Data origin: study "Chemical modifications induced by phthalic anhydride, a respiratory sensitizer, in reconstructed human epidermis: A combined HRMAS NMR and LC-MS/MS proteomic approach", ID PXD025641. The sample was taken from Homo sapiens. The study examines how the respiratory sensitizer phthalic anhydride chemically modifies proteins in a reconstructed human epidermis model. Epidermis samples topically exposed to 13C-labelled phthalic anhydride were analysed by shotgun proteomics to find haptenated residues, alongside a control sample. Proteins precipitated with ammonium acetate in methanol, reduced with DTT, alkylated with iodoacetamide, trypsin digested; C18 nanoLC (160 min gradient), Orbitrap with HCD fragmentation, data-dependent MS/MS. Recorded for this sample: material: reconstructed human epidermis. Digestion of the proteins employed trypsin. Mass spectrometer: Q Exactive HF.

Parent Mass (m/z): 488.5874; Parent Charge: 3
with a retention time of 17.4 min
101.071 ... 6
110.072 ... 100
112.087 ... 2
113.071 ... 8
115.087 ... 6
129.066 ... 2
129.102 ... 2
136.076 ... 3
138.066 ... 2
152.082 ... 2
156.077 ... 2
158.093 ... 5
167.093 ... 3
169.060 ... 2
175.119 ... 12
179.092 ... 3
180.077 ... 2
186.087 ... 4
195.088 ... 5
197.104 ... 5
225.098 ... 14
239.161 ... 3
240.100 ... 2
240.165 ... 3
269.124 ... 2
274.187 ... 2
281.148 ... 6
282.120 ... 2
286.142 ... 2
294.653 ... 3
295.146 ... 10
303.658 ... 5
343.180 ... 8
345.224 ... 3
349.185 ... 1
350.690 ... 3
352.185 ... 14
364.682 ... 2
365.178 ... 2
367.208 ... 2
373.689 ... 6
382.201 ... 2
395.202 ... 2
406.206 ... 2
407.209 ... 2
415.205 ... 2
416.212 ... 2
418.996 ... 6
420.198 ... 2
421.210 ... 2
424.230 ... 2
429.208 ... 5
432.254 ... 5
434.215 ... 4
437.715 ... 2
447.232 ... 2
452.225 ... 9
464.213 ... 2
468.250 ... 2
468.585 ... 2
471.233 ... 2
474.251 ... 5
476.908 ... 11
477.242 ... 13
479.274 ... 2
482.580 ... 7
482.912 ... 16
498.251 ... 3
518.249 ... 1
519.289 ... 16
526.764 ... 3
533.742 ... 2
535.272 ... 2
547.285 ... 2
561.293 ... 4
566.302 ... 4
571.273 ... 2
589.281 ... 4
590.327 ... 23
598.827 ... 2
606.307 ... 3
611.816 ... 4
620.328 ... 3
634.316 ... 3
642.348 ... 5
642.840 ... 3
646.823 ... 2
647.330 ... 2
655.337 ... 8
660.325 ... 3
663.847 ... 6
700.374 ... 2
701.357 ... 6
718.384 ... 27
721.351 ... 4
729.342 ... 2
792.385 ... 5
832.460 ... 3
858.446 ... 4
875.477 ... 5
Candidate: HSGIGHR[Deamidated]QASSAVR
Probability: 90%
PTMs: citrullination on R7
Chemical formula: C59H98N24O20
Calculated monoisotopic mass: 1462.7389 Da
Precursor mass error: +1.0 ppm
Matched intensity: 66%
Precursor neutral mass: 1462.740 Da
Fragment ions: imm(Q) at 101.071, imm(H) at 110.072, imm(R-NH3) at 112.087, y1-NH3 at 158.093, internal GH-CO at 167.093, y1 at 175.119, internal GH at 195.088, a2 at 197.104, b2 at 225.098, y2 at 274.187, b3 at 282.120, b6-H2O++ at 286.142, b6++ at 295.146, y3 at 345.224, y7-H2O++ at 350.690, b7-H2O++ at 364.682, b7-NH3++ at 365.178, a4 at 367.208, b7++ at 373.689, b4 at 395.202, a5 at 424.230, b8-NH3++ at 429.208, y4 at 432.254, b5-H2O at 434.215, b8++ at 437.715, b5 at 452.225, prec-H2O+++ at 482.580, prec-NH3+++ at 482.912, y9-NH3++ at 498.251, y5 at 519.289, y10-NH3++ at 526.764, y10++ at 535.272, a6 at 561.293, b6-H2O at 571.273, b6 at 589.281, y6 at 590.327, y12-NH3++ at 611.816, y12++ at 620.328, y13-NH3++ at 655.337, y13++ at 663.847, y7-H2O at 700.374, y7-NH3 at 701.357, y7 at 718.384, b7-NH3 at 729.342, y8-NH3 at 858.446, y8 at 875.477